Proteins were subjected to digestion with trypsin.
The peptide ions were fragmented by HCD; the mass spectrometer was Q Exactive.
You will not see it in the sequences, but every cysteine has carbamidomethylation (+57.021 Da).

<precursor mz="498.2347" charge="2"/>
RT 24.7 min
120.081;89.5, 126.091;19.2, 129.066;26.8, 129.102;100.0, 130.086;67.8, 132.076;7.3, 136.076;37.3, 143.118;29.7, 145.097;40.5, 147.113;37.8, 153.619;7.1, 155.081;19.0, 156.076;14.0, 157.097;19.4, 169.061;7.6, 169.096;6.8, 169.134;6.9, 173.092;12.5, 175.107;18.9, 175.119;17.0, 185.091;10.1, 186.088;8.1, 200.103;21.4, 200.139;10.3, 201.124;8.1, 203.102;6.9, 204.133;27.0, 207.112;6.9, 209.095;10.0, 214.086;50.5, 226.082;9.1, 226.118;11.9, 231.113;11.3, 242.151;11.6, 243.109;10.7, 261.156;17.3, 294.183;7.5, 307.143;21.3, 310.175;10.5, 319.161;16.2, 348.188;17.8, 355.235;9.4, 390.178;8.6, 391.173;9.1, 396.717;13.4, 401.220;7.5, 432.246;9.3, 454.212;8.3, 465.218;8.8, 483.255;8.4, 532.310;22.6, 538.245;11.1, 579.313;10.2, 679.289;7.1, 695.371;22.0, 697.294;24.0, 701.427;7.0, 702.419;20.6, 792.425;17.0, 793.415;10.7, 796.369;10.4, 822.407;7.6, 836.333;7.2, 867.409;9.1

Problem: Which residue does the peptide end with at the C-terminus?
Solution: K = lysine.

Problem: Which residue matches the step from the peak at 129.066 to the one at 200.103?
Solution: The interval measures 71.037 and matches alanine (A), residue mass 71.037.

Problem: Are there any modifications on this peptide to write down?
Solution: Nope.

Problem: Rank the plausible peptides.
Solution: GAAVENFCK (99%)

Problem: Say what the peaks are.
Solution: immonium F at 120.081, b2+ at 129.066, y1-H2O+ at 129.102, y1-NH3+ at 130.086, y1+ at 147.113, b3+ at 200.103, internal-AAV at 242.151, y2+ at 307.143, y3+ at 454.212, y5-H2O+ at 679.289, y5+ at 697.294, y6+ at 796.369, y7+ at 867.409

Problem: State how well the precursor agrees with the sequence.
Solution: Theoretical m/z 498.2344; mass error +0.6 ppm.

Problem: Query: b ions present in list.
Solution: b2 and b3.

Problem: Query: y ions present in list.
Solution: y1, y2, y3, y5, y6 and y7.

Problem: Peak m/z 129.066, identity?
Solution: m/z 129.066 is identified as b2+, representing the first 2 residues (GA), charge 1+.